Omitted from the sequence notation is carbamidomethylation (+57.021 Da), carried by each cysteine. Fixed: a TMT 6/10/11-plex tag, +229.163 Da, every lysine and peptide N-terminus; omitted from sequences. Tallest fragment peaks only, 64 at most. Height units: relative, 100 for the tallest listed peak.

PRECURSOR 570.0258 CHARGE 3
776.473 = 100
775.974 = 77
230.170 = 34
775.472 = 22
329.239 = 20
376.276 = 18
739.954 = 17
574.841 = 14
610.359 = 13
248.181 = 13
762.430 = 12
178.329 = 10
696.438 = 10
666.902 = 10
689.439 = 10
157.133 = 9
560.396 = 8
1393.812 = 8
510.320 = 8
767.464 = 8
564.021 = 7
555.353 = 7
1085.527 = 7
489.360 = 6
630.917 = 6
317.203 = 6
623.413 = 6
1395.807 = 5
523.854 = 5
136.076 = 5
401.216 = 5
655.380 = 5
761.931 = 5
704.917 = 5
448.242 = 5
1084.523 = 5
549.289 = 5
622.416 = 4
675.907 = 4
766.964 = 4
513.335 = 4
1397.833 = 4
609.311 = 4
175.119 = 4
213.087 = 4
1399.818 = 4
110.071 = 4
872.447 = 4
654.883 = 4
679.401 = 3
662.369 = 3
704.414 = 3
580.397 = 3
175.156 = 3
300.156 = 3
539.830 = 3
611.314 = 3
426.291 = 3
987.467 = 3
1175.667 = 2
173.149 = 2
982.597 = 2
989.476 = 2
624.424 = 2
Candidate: SMTLKEAIK (0.99)
Intensity explained: 28%; Backbone bonds with an ion: 8 of 8; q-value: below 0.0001; Protein: Proteasome subunit alpha type-5 (PSMA5, P28066); Protein positions: 188-196; Observed mass: 1707.056 Da; Order not fixed by the main ion series: none
Peak assignments:
776.473 = 100 ?
775.974 = 77 ?
230.170 = 34 intact tag
775.472 = 22 ?
329.239 = 20 ?
376.276 = 18 y1
739.954 = 17 ?
574.841 = 14 b6 2+
610.359 = 13 b7 2+
248.181 = 13 ?
762.430 = 12 ?
178.329 = 10 ?
696.438 = 10 y8 2+
666.902 = 10 b8 2+
689.439 = 10 y4
157.133 = 9 ?
560.396 = 8 y3
1393.812 = 8 ?
510.320 = 8 b5 2+
767.464 = 8 ?
564.021 = 7 precursor-H2O 3+
555.353 = 7 ?
1085.527 = 7 ?
489.360 = 6 y2
630.917 = 6 y7 2+
317.203 = 6 b1
623.413 = 6 ?
1395.807 = 5 ?
523.854 = 5 y5 2+
136.076 = 5 ?
401.216 = 5 ?
655.380 = 5 ?
761.931 = 5 ?
704.917 = 5 ?
448.242 = 5 b2
1084.523 = 5 ?
549.289 = 5 b3
622.416 = 4 ?
675.907 = 4 ?
766.964 = 4 ?
513.335 = 4 ?
1397.833 = 4 ?
609.311 = 4 ?
175.119 = 4 ?
213.087 = 4 ?
1399.818 = 4 ?
110.071 = 4 ?
872.447 = 4 ?
654.883 = 4 ?
679.401 = 3 ?
662.369 = 3 b4
704.414 = 3 ?
580.397 = 3 y6 2+
175.156 = 3 ?
300.156 = 3 ?
539.830 = 3 ?
611.314 = 3 ?
426.291 = 3 ?
987.467 = 3 ?
1175.667 = 2 ?
173.149 = 2 ?
982.597 = 2 ?
989.476 = 2 ?
624.424 = 2 ?

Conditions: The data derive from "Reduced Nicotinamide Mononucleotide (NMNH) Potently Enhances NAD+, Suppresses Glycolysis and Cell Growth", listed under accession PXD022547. The sample material stems from Homo sapiens. The sample: material: cultured cells. The sample was digested using trypsin. Recorded with HCD fragmentation (instrument: Orbitrap Fusion Lumos).